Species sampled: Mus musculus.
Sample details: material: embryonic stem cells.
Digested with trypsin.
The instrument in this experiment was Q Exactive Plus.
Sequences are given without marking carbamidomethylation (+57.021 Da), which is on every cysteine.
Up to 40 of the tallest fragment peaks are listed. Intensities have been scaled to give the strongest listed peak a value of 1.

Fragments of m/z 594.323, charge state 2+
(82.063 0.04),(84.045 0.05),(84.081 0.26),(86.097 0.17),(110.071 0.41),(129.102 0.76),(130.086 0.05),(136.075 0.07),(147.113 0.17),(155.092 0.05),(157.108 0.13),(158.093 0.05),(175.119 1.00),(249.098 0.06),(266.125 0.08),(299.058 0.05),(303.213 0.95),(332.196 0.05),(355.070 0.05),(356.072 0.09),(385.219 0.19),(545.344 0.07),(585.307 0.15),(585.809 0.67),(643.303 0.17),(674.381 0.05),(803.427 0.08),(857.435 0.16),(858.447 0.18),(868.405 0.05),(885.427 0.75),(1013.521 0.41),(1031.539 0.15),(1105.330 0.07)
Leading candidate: RVEEELEKR
Certainty: almost certain, 99%
Chemical formula: C49H86N16O18 | Theoretical neutral mass: 1186.6306 Da | Bond coverage: 6 of 8 | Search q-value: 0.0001 | Protein match: Arginine and glutamate-rich protein 1 (Arglu1, Q3UL36) | Organism: Mus musculus | Neutral mass: 1186.631 Da | Residues the ladder does not order: V2-E3, L6-E7
Matched peaks:
(82.063 0.04) (n/a),(84.045 0.05) (imm E-H2O),(84.081 0.26) (imm K-NH3),(86.097 0.17) (imm L/I),(110.071 0.41) (n/a),(129.102 0.76) (n/a),(130.086 0.05) (n/a),(136.075 0.07) (n/a),(147.113 0.17) (n/a),(155.092 0.05) (n/a),(157.108 0.13) (y1-H2O),(158.093 0.05) (y1-NH3),(175.119 1.00) (y1),(249.098 0.06) (n/a),(266.125 0.08) (n/a),(299.058 0.05) (n/a),(303.213 0.95) (y2),(332.196 0.05) (n/a),(355.070 0.05) (n/a),(356.072 0.09) (n/a),(385.219 0.19) (b3),(545.344 0.07) (y4),(585.307 0.15) (n/a),(585.809 0.67) (prec-NH3^2+),(643.303 0.17) (b5),(674.381 0.05) (y5),(803.427 0.08) (y6),(857.435 0.16) (a7),(858.447 0.18) (n/a),(868.405 0.05) (b7-NH3),(885.427 0.75) (b7),(1013.521 0.41) (b8),(1031.539 0.15) (y8),(1105.330 0.07) (n/a)